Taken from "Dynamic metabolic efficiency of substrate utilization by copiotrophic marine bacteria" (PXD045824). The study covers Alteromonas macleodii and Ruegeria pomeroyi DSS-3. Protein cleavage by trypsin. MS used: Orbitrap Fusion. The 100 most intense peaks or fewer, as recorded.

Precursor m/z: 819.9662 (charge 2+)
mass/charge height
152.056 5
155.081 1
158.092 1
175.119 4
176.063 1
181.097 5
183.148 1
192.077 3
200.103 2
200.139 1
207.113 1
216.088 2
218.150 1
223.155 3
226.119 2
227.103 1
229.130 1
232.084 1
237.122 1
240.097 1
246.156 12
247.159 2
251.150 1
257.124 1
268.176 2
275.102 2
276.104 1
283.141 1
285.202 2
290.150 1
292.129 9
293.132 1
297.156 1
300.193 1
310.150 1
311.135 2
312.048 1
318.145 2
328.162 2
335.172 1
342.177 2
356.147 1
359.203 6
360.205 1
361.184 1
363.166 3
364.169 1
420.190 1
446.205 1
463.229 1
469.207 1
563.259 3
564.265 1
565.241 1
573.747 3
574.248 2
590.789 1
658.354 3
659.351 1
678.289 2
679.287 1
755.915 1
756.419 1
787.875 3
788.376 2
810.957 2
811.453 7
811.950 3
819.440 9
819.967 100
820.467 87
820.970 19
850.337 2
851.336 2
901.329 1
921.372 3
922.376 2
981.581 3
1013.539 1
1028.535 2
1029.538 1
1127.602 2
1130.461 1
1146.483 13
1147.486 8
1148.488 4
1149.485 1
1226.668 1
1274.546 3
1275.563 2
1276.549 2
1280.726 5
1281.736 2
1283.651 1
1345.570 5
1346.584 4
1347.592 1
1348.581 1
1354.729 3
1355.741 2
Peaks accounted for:
175.12,y(1)
359.20,y(3)
658.35,y(6)
1028.54,y(10)
1127.60,y(11)
1226.67,y(12)
1354.73,y(13)
755.92,y(14)^2
285.20,b(2)
981.58,b(9)
1280.73,b(12)
158.09,y(1)-17
342.18,y(3)-17
268.18,b(2)-17
810.96,precursor-18^2
811.45,precursor-17^2
819.97,precursor^2
360.21,y(3) iso1
756.42,y(14)^2 iso1
811.95,precursor-17^2 iso1
820.47,precursor^2 iso1
820.97,precursor^2 iso2
1029.54,y(10) iso1
1281.74,b(12) iso1
1355.74,y(13) iso1
Leading candidate: KRQVVAVAEGIEPSR
Probability: 99%
Monoisotopic mass: 1637.9213 Da
Mass error: -2.1 ppm
Protein match: Manganese ABC transporter, periplasmic protein (sitA, Q5LN46)
Residues: 99-113
Taxon: Ruegeria pomeroyi
Observed mass: 1637.918 Da
Order taken from the database: A6-E9, G10-E12, P13-S14